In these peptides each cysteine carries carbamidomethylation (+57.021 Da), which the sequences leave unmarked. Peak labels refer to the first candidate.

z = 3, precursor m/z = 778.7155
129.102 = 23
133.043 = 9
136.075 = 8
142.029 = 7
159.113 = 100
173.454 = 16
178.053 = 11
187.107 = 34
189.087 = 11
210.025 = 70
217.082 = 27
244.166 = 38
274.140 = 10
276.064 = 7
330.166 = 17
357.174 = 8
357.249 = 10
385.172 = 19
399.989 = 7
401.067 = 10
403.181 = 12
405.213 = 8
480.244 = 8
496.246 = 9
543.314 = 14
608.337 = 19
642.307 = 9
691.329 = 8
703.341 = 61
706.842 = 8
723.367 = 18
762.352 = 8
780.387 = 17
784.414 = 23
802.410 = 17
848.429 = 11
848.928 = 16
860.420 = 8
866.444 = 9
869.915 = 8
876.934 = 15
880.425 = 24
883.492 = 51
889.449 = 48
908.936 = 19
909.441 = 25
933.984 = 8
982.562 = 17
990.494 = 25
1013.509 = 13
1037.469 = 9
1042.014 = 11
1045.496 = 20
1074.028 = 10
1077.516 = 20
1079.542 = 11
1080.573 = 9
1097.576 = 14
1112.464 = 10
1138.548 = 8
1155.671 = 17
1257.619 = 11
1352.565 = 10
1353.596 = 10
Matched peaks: 244.17 -> y(2) +PK; 357.25 -> y(3) +L; 543.31 -> y(5) +GE; 703.34 -> y(6) +C; 802.41 -> y(7) +V; 889.45 -> y(8) +S; 990.49 -> y(9) +T; 1077.52 -> y(10) +S; 1352.57 -> y(12) +DC; 784.41 -> b(7); 883.49 -> b(8) +V; 982.56 -> b(9) +V; 1097.58 -> b(10) +D; 1257.62 -> b(11) +C; 129.10 -> y(1)-18; 1080.57 -> b(10)-17; 1037.47 -> b(19)-17(2+); 357.17 -> int LDQ; 133.04 -> imm C(cam)
Possible peptides:
1. LKLDQADVVDCSTSVCGELPK (99%)
Chemical formula: C97H164N26O36S2 | Theoretical neutral mass: 2333.1243 Da | Matched intensity: 36% | Cleavages seen: 12 of 20 | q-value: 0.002 | Specificity: one end was not made by the enzyme | Stretches of unproven order: L1-D7, G17-E18, P20-K21

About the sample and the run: The protease used was trypsin. MS2 spectra: HCD, acquired on Orbitrap Fusion.